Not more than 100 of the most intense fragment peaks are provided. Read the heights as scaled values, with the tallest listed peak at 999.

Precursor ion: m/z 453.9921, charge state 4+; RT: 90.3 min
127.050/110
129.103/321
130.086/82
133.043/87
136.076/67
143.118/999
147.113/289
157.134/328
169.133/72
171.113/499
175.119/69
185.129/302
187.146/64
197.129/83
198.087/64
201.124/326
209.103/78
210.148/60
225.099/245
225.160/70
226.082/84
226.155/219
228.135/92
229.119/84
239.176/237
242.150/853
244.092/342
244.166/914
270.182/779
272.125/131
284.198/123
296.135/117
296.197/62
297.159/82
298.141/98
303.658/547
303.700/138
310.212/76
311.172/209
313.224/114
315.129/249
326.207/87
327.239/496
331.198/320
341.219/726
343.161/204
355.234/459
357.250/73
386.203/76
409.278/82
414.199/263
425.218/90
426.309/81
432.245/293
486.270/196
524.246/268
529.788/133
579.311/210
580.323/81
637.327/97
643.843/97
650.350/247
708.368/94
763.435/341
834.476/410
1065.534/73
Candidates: {"AVGDALDLSHALAFTSPK": "very strong"}
Modified residues: none | Elemental formula: C81H129N21O26 | Calculated monoisotopic mass: 1811.9418 Da | Bonds covered: 15 of 17 | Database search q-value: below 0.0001 | Protein's organism: Streptococcus mutans | Observed mass: 1811.939 Da | Order taken from the database: A1-V2, D7-L8
Peak annotations: 147.113 y1 | 244.166 y2 | 331.198 y3 | 432.245 y4 | 579.311 y5 | 650.350 y6 | 763.435 y7 | 834.476 y8 | 486.270 y9++ | 529.788 y10++ | 643.843 y12++ | 171.113 b2 | 228.135 b3 | 343.161 b4 | 414.199 b5 | 129.103 y1-H2O | 130.086 y1-NH3 | 226.155 y2-H2O | 143.118 a2 | 386.203 a5 | 244.092 internal GDA | 272.125 internal VGD | 296.135 internal SHA

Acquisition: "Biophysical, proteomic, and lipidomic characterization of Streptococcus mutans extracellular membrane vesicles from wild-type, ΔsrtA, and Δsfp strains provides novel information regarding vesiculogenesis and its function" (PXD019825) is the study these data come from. The sample comes from Streptococcus mutans serotype C. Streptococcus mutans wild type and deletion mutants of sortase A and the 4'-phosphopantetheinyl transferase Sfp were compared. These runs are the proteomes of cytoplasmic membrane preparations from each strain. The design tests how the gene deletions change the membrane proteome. Experimental condition: material: cytoplasmic membrane; medium: Terleckyj defined medium; genotype: wild type. The proteins had been digested by trypsin. Analysis was carried out on Q Exactive HF.